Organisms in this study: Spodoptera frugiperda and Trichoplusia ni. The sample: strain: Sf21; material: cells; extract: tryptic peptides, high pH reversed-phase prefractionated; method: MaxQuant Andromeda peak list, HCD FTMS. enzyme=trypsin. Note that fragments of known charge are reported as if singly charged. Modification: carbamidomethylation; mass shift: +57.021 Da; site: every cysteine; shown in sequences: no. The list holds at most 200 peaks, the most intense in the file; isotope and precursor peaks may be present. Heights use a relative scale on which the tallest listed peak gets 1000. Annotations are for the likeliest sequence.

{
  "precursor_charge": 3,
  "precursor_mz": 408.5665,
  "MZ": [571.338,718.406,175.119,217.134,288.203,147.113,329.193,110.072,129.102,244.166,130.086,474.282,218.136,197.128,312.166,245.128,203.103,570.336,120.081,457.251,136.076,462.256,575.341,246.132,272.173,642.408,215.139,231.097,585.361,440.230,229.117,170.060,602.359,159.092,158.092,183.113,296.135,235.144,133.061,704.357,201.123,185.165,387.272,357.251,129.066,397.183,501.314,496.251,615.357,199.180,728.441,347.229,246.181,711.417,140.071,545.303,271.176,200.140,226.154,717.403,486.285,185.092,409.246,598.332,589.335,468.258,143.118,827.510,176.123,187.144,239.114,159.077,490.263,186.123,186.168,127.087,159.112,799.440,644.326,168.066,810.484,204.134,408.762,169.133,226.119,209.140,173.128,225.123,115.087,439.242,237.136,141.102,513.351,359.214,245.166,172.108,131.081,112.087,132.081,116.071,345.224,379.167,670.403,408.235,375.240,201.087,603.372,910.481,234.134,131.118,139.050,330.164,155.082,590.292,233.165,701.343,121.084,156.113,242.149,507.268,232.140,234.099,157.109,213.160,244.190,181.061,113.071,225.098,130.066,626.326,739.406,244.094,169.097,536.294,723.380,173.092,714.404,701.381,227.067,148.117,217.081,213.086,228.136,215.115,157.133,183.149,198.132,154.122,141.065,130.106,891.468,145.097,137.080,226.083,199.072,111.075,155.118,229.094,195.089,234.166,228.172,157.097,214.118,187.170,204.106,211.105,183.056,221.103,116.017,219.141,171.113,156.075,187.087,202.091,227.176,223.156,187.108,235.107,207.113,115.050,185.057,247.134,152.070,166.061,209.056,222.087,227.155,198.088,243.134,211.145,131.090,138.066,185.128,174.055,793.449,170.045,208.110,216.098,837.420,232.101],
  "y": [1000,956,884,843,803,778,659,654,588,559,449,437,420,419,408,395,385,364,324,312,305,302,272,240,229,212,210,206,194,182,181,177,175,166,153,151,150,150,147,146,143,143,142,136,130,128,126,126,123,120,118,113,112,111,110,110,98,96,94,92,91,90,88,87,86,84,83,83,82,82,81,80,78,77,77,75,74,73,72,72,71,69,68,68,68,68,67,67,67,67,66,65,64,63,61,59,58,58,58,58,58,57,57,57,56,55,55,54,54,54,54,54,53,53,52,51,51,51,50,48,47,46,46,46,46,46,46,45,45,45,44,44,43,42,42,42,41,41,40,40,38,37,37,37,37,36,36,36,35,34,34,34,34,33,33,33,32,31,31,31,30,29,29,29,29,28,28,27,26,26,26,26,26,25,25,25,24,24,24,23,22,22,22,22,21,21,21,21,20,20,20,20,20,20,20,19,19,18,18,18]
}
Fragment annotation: 175.119 is y1, 288.203 is y2, 387.272 is y3, 501.314 is y4, 615.357 is y5, 728.441 is y6, 827.510 is y7, 159.077 is b2, 397.183 is b4, 496.251 is b5, 723.380 is b7, 837.420 is b8, 157.109 is y1-H2O, 158.092 is y1-NH3, 271.176 is y2-NH3, 598.332 is y5-NH3, 711.417 is y6-NH3, 810.484 is y7-NH3, 141.065 is b2-H2O, 131.081 is a2, 468.258 is a5, 296.135 is internal GTH, 110.072 is H immonium, 112.087 is R-NH3 immonium, 111.075 is H immonium M+1, 176.123 is y1 M+1
Shortlist:
1. TGTHVLNNVLR | 99%
Chemical formula: C52H90N18O16
Mass error: -0.4 ppm
Share of listed intensity explained: 18%
Bond coverage: 8 of 10
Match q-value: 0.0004
Neutral mass: 1222.678 Da
Stretches of unproven order: T1-G2, T3-H4